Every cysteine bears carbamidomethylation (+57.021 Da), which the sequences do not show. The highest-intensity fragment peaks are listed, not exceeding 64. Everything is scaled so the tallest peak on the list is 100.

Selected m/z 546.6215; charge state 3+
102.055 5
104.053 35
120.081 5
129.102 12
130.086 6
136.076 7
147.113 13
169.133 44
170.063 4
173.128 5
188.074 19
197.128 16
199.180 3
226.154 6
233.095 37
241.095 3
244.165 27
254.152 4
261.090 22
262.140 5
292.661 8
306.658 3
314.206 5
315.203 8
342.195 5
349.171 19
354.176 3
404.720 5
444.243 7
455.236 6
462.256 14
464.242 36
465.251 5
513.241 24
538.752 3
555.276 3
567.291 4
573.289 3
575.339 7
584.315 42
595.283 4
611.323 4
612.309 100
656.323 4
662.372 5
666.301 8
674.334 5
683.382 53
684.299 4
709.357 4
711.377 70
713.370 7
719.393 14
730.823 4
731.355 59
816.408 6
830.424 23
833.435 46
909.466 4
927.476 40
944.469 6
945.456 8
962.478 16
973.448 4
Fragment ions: 612.31 b6+; 711.38 b7+; 731.36 y7+; 683.38 a7+; 169.13 internal VP-CO; 584.32 a6+; 927.48 y9+; 464.24 y9++; 244.17 y2+; 513.24 b5+; 830.42 y8+; 197.13 internal VP; 147.11 y1+; 129.10 y1-H2O+; 315.20 y3+; 444.24 y4+; 455.24 y9-H2O++; 130.09 y1-NH3+; 226.15 y2-H2O+; 674.33 y6+; 404.72 b8++; 102.06 imm. E; 656.32 y6-H2O+; 254.15 internal PVG; 909.47 y9-H2O+; 595.28 b6-NH3+; 573.29 y5+; 306.66 b6++; 555.28 y5-H2O+
Ranking:
- PRDSGVVPVGTEEAPK - 99%
PTMs: none | Elemental formula: C70H116N20O25 | Bond coverage: 11 of 15 | Source protein: Complex I assembly factor TMEM126B, mitochondrial (TMEM126B, Q8IUX1) | Protein positions: 12-27 | Measured neutral mass: 1636.843 Da

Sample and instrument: The sample under study is from Homo sapiens. Sample conditions: method: Q Exactive, LC-MS/MS. The protease here was trypsin. Fragmented by HCD.